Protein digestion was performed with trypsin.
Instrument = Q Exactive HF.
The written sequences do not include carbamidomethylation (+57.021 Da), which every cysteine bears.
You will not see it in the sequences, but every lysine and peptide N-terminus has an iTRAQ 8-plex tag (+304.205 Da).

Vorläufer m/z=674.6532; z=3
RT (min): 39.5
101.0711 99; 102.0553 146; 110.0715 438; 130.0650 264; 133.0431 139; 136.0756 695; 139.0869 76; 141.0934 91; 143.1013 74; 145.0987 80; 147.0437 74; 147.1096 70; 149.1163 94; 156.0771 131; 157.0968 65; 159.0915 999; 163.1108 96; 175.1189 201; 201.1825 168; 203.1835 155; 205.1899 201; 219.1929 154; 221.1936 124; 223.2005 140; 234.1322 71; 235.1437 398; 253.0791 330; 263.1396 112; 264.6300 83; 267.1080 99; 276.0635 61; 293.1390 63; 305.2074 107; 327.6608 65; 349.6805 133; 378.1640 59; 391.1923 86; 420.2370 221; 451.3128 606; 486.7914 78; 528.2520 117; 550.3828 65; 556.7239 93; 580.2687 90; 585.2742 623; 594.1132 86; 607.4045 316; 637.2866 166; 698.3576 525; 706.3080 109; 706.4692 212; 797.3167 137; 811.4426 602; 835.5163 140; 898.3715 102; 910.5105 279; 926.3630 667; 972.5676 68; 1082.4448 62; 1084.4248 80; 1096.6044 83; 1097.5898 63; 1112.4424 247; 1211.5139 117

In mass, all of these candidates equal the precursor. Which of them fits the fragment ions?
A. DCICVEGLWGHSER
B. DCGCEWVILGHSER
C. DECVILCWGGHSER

DCGCEWVILGHSER (B).

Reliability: confident, 99%
Explained peaks: 175.1189 y(1) +R, 391.1923 y(3) +SE, 528.2520 y(4) +H, 264.6300 y(4)++, 585.2742 y(5) +G, 293.1390 y(5)++, 698.3576 y(6) +L, 349.6805 y(6)++, 811.4426 y(7) +I, 910.5105 y(8) +V, 420.2370 b(1) +D, 580.2687 b(2) +C, 637.2866 b(3) +G, 797.3167 b(4) +C, 926.3630 b(5) +E, 1112.4424 b(6) +W, 1211.5139 b(7) +V, 898.3715 a(5), 102.0553 E immonium, 110.0715 H immonium, 133.0431 C(cam) immonium, 159.0915 W immonium